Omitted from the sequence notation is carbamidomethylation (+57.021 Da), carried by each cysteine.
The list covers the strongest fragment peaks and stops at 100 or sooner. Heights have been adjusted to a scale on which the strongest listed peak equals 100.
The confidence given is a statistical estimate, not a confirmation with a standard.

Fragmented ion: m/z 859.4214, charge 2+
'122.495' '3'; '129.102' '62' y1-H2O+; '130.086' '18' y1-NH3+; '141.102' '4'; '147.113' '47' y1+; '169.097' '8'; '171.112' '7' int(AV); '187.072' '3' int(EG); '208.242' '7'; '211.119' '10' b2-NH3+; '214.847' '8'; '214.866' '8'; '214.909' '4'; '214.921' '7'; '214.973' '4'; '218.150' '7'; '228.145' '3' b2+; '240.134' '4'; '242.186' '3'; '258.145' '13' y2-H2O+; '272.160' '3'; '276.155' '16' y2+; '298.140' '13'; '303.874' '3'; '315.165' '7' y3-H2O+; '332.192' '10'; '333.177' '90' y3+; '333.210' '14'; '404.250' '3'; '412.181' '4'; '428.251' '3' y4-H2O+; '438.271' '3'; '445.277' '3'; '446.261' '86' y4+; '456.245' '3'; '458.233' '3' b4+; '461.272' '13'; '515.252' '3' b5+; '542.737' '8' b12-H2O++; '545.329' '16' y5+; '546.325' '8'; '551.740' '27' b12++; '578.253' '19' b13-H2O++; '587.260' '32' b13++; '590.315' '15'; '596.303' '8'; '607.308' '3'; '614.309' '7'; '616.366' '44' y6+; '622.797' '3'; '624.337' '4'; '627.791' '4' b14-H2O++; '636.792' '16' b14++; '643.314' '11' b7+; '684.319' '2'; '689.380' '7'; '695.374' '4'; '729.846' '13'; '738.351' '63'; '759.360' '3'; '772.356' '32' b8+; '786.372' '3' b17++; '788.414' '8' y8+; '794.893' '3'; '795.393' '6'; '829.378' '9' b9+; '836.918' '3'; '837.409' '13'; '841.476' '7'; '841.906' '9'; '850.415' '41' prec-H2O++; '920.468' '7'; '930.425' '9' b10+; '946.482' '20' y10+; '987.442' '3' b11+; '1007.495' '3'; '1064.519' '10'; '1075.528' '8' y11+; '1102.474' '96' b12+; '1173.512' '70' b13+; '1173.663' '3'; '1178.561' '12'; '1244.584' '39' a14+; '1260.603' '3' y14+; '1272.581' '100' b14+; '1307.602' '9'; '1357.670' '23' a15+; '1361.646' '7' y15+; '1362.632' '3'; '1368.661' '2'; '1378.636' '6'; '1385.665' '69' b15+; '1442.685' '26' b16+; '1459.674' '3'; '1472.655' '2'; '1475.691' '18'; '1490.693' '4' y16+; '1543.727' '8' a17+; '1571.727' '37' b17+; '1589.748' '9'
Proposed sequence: ARETGGAEGTGDAVLGEK
Reliability: 0.99
Runners-up: none
Mods: none | Explained intensity: 74% | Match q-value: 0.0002 | Protein match: A-kinase anchor protein 1, mitochondrial (AKAP1, Q92667) | Taxon: Homo sapiens | Order not fixed by the main ion series: A1-R2, G6-A7

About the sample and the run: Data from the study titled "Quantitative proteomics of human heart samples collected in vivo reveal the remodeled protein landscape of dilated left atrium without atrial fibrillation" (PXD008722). The sample was prepared from Homo sapiens. Conditions of this sample: material: right atrium biopsy; clinical group: mitral valve regurgitation; fraction: 6. Peptides were generated by digestion with trypsin. Fragmentation: HCD; instrument: Q Exactive.